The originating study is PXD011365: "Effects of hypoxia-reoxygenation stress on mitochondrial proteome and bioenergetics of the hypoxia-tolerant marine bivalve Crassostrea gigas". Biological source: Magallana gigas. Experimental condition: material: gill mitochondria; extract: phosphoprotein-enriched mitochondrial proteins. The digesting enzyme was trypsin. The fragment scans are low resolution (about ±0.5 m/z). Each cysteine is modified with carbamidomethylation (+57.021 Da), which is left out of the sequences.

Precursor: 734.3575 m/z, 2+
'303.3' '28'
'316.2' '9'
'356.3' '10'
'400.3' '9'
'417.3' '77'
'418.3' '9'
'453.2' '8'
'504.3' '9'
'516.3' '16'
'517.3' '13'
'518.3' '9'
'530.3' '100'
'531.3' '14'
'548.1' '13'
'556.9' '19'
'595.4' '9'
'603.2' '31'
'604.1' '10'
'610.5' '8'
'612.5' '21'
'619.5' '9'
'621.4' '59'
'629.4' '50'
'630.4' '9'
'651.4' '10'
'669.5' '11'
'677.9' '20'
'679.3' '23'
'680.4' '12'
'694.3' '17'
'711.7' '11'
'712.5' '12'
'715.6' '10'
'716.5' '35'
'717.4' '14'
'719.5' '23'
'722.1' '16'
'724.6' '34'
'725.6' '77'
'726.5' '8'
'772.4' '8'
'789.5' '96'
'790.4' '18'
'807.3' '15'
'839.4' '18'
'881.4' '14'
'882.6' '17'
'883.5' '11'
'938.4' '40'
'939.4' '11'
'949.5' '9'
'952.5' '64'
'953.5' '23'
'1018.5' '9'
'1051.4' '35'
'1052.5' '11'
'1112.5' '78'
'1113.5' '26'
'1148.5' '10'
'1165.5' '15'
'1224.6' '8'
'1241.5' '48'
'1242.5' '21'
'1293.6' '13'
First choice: LLECYCVLNGAR (confident)
Modified residues: only the fixed ones | Formula: C62H102N18O19S2 | Bonds covered: 10 of 11 | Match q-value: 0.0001 | Order not shown by the fragments: G10-A11
Fragment annotation: 530.3 = y5, 789.5 = y7, 1112.5 = y9, 725.6 = prec-H2O 2+, 417.3 = y4, 952.5 = y8, 621.4 = y10 2+, 629.4 = y6, 1241.5 = y10, 938.4 = b7, 1051.4 = b8, 303.3 = y3, 1113.5 = y9 isotope, 679.3 = b5, 953.5 = y8 isotope, 1242.5 = y10 isotope, 677.9 = y11 2+, 556.9 = y9 2+, 790.4 = y7 isotope, 839.4 = b6, 516.3 = b4, 1165.5 = b9, 531.3 = y5 isotope, 1293.6 = b11, 680.4 = b5 isotope, 1052.5 = b8 isotope, 939.4 = b7 isotope, 1148.5 = b9-NH3, 356.3 = b3, 651.4 = a5, 418.3 = y4 isotope, 630.4 = y6 isotope, 772.4 = y7-NH3